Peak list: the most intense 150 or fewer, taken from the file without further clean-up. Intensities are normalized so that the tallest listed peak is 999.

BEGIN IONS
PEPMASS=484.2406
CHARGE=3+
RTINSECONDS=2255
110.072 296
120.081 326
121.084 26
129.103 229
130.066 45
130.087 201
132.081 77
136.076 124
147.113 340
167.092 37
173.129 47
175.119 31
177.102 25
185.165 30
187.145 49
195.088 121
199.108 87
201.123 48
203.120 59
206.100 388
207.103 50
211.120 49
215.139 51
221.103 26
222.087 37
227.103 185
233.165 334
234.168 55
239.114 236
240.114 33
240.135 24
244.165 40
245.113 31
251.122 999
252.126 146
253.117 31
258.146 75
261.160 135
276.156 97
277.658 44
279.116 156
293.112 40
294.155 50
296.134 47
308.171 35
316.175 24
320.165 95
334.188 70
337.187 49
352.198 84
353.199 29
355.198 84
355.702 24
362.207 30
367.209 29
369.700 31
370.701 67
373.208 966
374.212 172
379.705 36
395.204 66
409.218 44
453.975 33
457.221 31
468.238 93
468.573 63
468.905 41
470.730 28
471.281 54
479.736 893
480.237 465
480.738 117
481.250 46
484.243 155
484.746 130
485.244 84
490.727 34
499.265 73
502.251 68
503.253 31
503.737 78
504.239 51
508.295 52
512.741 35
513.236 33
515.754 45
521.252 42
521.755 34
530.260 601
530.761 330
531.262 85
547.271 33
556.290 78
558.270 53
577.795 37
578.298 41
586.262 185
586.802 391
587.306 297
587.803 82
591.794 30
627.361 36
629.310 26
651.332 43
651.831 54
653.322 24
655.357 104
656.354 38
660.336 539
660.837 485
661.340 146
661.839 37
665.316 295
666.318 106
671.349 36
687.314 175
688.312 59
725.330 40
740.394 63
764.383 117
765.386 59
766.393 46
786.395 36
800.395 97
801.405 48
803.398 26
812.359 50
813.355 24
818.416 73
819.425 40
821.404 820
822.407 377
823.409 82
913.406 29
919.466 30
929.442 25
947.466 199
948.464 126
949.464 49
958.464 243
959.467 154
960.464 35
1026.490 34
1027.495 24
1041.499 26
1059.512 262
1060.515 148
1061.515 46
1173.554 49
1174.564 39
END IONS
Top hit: MFITHGVYEPEK [99%]
Mods: none
Calculated mass: 1449.6962 Da
Source protein: Fanconi anemia group M protein (FANCM, Q8IYD8)
Taxon: Homo sapiens
Precursor neutral mass: 1449.700 Da
Residues whose order the peaks leave open: none
Interpreted peaks: y1 (147.113) | y2 (276.156) | y3 (373.208) | y4 (502.251) | y5 (665.316) | y6 (764.383) | y7 (821.404) | y8 (958.464) | y8 2+ (479.736) | y9 (1059.512) | y9 2+ (530.260) | y10 2+ (586.802) | y11 2+ (660.336) | b2 (279.116) | b7 (786.395) | y1-H2O (129.103) | y1-NH3 (130.087) | y2-H2O (258.146) | y2-NH3 2+ (130.066) | y3-H2O (355.198) | y7-H2O (803.398) | y8-H2O 2+ (470.730) | y9-H2O (1041.499) | y9-H2O 2+ (521.252) | y10-H2O 2+ (577.795) | y11-H2O 2+ (651.332) | a2 (251.122) | p 3+ (484.243) | internal HG-CO (167.092) | internal IT-CO (187.145) | internal HG (195.088) | internal EP-CO (199.108) | internal TH-CO (211.120) | internal IT (215.139) | internal TH-H2O (221.103) | internal EP (227.103) | internal FI-CO (233.165) | internal TH (239.114) | internal FI (261.160) | internal YE (293.112) | internal HGV (294.155) | internal THG (296.134) | internal ITH-H2O (334.188) | internal ITH (352.198) | internal FIT (362.207) | internal THGV (395.204) | internal ITHG (409.218) | internal HGVY (457.221) | internal FITH (499.265) | H immonium (110.072) | F immonium (120.081) | Y immonium (136.076) | F immonium M+1 (121.084) | internal FI-CO M+1 (234.168) | a2 M+1 (252.126) | internal ITH M+1 (353.199) | y3 M+1 (374.212) | y8 2+ M+1 (480.237) | y8 2+ M+2 (480.738) | y4 M+1 (503.253) | y9-H2O 2+ M+1 (521.755) | y9 2+ M+1 (530.761) | y9 2+ M+2 (531.262) | y10-H2O 2+ M+1 (578.298) | y10 2+ M+1 (587.306) | y10 2+ M+2 (587.803) | y11-H2O 2+ M+1 (651.831) | y11 2+ M+1 (660.837) | y11 2+ M+2 (661.340) | y11 2+ M+3 (661.839) | y5 M+1 (666.318) | y6 M+1 (765.386) | y6 M+2 (766.393) | y7 M+1 (822.407) | y7 M+2 (823.409) | y8 M+1 (959.467) | y8 M+2 (960.464) | y9 M+1 (1060.515) | y9 M+2 (1061.515)

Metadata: Sample species: Homo sapiens. Enzymatic digestion was performed using trypsin. Fragmentation = HCD.